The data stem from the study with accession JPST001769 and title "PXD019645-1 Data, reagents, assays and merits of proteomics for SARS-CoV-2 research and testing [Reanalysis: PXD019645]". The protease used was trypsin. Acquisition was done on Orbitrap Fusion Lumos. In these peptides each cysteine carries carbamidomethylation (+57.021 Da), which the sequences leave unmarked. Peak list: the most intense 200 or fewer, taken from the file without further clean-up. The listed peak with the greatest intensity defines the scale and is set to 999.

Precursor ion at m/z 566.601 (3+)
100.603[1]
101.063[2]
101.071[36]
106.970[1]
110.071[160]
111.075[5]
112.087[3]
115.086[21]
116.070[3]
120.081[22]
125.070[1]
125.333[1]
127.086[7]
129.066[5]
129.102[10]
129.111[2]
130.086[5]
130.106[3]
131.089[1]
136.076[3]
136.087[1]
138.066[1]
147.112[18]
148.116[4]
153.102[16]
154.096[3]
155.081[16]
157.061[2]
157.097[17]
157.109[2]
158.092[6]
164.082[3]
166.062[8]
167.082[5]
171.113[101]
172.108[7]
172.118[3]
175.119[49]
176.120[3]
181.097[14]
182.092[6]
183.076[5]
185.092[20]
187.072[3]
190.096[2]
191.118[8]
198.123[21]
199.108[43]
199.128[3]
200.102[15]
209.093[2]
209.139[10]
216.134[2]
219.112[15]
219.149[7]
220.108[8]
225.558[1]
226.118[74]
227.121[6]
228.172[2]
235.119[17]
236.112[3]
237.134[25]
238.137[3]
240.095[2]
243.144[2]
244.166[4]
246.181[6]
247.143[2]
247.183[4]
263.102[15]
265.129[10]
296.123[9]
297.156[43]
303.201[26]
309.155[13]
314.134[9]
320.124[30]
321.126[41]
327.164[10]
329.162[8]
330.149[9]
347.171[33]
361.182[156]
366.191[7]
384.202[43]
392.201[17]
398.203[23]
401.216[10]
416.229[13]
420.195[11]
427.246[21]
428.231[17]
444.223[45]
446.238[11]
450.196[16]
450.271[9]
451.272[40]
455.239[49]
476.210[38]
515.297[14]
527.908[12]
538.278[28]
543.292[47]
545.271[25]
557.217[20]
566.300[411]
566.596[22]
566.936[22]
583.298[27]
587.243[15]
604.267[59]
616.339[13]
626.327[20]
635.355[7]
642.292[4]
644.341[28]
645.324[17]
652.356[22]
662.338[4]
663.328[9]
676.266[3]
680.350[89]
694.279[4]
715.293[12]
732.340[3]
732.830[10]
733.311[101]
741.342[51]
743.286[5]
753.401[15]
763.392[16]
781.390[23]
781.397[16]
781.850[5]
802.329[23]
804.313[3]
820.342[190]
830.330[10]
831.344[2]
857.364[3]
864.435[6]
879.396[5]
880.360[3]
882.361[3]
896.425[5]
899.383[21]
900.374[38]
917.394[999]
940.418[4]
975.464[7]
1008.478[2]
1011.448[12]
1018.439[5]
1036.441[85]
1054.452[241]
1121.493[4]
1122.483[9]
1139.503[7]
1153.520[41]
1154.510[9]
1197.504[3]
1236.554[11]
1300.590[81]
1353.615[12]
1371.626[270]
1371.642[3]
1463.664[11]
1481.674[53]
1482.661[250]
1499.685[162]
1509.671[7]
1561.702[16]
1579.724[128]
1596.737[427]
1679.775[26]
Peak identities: 175.119 y1 +R; 361.182 y3 +GE; 181.097 y3 2+; 476.210 y4 +D; 604.267 y5 +Q; 733.311 y6 +E; 820.342 y7 +S; 917.394 y8 +P; 1054.452 y9 +H; 1153.520 y10 +V; 1300.590 y11 +F; 1371.626 y12 +A; 1499.685 y13 +Q; 1596.737 y14 +P; 199.108 b2 +TP; 327.164 b3 +Q; 398.203 b4 +A; 545.271 b5 +F; 644.341 b6 +V; 781.397 b7 +H; 157.109 y1-H2O; 158.092 y1-NH3; 587.243 y5-NH3; 715.293 y6-H2O; 802.329 y7-H2O; 899.383 y8-H2O; 900.374 y8-NH3; 450.196 y8-H2O 2+; 1036.441 y9-H2O; 1353.615 y12-H2O; 1481.674 y13-H2O; 1482.661 y13-NH3; 741.342 y13-H2O 2+; 1579.724 y14-NH3; 309.155 b3-H2O; 626.327 b6-H2O; 763.392 b7-H2O; 171.113 a2; 753.401 a7; 566.596 p 3+; 157.097 int. PS-CO; 167.082 int. PS-H2O; 172.108 int. QA-CO; 185.092 int. PS; 187.072 int. GE; 191.118 int. AF-CO; 198.123 int. PQ-CO; 200.102 int. QA; 209.139 int. VH-CO; 219.112 int. AF; 219.149 int. FV-CO; 226.118 int. PQ; 235.119 int. HP; 237.134 int. VH; 247.143 int. FV; 296.123 int. PSE-H2O; 297.156 int. PQA; 314.134 int. PSE; 347.171 int. QAF; 384.202 int. FVH; 444.223 int. PQAF; 446.238 int. QAFV; 455.239 int. AFVH; 543.292 int. PQAFV; 557.217 int. PSEQD; 680.350 int. PQAFVH; 101.071 imm. Q; 110.071 imm. H; 112.087 imm. R-NH3; 120.081 imm. F; 111.075 imm. H M+1; 172.118 a2 M+1; 176.120 y1 M+1; 199.128 int. PQ-CO M+1; 227.121 int. PQ M+1; 238.137 int. VH M+1
Suggested sequence: TPQAFVHPSEQDGER
Estimated probability: 0.99
Runners-up: none found
Mods: none; Elemental formula: C72H108N22O26; Calculated mass: 1696.7805 Da; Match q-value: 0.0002; Observed mass: 1696.781 Da; Residues whose order the peaks leave open: G13-E14